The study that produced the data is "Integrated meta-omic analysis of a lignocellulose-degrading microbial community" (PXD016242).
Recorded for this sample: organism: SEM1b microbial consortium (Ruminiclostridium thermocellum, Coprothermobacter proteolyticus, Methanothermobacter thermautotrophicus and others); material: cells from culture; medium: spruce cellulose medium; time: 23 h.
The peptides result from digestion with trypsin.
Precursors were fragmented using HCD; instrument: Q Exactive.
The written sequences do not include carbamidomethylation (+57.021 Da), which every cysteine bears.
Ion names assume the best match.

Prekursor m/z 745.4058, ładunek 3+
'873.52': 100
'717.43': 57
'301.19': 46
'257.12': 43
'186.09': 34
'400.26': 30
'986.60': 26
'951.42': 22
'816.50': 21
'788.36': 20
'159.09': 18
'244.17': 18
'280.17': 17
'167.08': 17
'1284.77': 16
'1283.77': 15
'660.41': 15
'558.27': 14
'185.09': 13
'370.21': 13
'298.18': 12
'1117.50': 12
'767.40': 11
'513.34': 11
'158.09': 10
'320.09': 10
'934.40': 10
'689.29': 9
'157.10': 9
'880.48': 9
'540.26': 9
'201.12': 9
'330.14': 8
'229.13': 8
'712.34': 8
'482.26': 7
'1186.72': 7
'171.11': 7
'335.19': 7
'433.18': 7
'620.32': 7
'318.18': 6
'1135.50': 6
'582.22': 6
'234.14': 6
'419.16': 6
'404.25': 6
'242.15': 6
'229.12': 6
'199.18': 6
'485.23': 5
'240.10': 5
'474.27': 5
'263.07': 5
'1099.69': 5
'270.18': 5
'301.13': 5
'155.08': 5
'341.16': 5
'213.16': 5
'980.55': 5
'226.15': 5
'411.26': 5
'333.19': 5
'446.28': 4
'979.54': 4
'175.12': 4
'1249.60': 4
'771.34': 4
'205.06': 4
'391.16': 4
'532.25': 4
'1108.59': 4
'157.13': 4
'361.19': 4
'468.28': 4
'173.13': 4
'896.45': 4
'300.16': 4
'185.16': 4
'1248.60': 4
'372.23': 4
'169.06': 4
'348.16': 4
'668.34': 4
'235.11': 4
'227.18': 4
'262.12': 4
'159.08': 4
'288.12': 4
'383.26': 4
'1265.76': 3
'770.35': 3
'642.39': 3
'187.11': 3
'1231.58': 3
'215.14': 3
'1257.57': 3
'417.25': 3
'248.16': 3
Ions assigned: 244.17 (y2 +PK); 301.19 (y3 +G); 400.26 (y4 +V); 513.34 (y5 +I); 660.41 (y6 +F); 717.43 (y7 +G); 816.50 (y8 +V); 873.52 (y9 +G); 986.60 (y10 +L); 1099.69 (y11 +L); 1186.72 (y12 +S); 1283.77 (y13 +P); 642.39 (y13^2); 186.09 (b2 +NA); 257.12 (b3 +A); 370.21 (b4 +I); 689.29 (b7 +GM[Oxidation]D); 788.36 (b8 +V); 951.42 (b9 +Y); 1135.50 (b11 +PS); 1248.60 (b12 +L); 226.15 (y2-H2O); 1265.76 (y13-H2O); 169.06 (b2-NH3); 240.10 (b3-NH3); 770.35 (b8-H2O); 771.34 (b8-NH3); 934.40 (b9-NH3); 1117.50 (b11-H2O); 158.09 (a2); 229.13 (a3); 155.08 (int(GP)); 157.10 (int(GV)); 167.08 (int(PS-H2O)); 171.11 (int(IG)); 173.13 (int(SL-CO)); 185.09 (int(PS)); 185.16 (int(IV-CO)); 199.18 (int(LL-CO)); 201.12 (int(SL)); 205.06 (int(GM[Oxidation])); 213.16 (int(IV)); 227.18 (int(LL)); 242.15 (int(AIG)); 263.07 (int(M[Oxidation]D)); 270.18 (int(LGV)); 280.17 (int(PSL-H2O)); 298.18 (int(PSL)); 318.18 (int(GFI)); 320.09 (int(GM[Oxidation]D)); 330.14 (int(YPS-H2O)); 348.16 (int(YPS)); 361.19 (int(GVGF)); 383.26 (int(LLGV)); 411.26 (int(PSLL)); 417.25 (int(VGFI)); 419.16 (int(GM[Oxidation]DV)); 433.18 (int(IGM[Oxidation]D)); 468.28 (int(PSLLG)); 1249.60 (b12 M+1); 1284.77 (y13 M+1)
Proposed peptide: NAAIGM[Oxidation]DVYPSLLGVGFIVGPK, probability 99%
Mods: oxidation on M6
Mass error: +6.2 ppm
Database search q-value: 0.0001
Source protein: Oligopeptide transporter, OPT family (COPRO5265_1262, B5Y9W7)
Location: 212-233
Species: Coprothermobacter proteolyticus